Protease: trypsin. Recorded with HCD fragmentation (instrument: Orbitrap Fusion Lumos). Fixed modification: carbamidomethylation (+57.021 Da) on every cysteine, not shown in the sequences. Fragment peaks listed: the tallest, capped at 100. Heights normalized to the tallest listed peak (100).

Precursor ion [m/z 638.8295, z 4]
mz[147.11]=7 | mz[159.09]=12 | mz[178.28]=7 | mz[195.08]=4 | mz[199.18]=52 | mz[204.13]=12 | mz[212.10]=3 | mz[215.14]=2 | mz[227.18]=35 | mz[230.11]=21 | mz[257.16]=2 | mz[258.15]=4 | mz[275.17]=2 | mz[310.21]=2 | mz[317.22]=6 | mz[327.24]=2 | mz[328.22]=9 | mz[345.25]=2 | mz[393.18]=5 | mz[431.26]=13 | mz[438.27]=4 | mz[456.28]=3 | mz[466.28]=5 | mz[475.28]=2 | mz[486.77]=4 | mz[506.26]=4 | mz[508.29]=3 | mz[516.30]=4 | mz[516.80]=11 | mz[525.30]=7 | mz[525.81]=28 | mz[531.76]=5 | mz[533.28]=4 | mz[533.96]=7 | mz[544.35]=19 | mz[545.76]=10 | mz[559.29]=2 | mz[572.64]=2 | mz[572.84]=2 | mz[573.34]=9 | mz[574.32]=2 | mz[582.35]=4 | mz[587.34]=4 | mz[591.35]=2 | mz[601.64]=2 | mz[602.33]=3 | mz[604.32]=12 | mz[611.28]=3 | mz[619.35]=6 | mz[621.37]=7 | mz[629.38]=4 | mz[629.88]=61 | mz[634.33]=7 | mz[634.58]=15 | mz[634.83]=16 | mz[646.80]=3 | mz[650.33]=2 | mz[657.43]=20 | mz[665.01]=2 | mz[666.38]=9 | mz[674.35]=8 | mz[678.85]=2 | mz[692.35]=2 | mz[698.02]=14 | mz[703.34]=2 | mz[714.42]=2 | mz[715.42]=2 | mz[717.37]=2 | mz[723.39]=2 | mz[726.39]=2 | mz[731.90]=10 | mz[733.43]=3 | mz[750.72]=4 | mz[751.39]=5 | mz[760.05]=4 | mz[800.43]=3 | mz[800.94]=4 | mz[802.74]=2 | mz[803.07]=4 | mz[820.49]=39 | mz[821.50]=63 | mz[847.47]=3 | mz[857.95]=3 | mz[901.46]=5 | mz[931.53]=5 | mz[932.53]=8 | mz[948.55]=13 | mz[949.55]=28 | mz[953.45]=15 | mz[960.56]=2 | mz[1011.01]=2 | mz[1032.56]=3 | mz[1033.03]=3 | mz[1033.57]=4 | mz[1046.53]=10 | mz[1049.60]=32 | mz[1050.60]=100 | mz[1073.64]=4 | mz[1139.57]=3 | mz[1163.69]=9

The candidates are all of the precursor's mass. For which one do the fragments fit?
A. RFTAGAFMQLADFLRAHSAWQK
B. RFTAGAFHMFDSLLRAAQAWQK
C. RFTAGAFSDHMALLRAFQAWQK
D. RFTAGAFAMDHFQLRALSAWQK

Choice C (RFTAGAFSDHMALLRAFQAWQK). Tally of matched b and y ions: 14 for A, 14 for B, 25 for C and 17 for D.

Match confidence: 99%
Fragment annotation:
ion	m/z
parent-NH3^4 iso1	634.83
parent-NH3^4	634.58
b9	953.45
b19^3	698.02
Imm-W	159.09
b6	604.32
b19^2	1046.53
b10^2	545.76
y12^2	731.90
y11^2	666.38
b18^3	674.35
y1	147.11
parent-H2O^4	634.33
y13^3	533.96
b7	751.39
y15^2	901.46
b21^3 iso1	803.07
y2-NH3	258.15
y13^2 iso1	800.94
b20^3	760.05
b5	533.28
b11^2	611.28
b20^2	1139.57
y13^2	800.43
b12^2	646.80
y14^2	857.95
b21^3	802.74
y12-NH3^2	723.39
b13^2	703.34
y2	275.17
b18^2	1011.01
y9^2	574.32
y16^3	650.33
y2-H2O	257.16
Probable second peptide in the scan: LLTQYILNLGK (2+, m/z 638.39): y2 204.13, b2 227.18, y3 317.22, b3 328.22, y4 431.26, b4 456.28, y5 544.35, b5 619.35, y6 657.43, y7 820.49, y8 948.55, y9 1049.60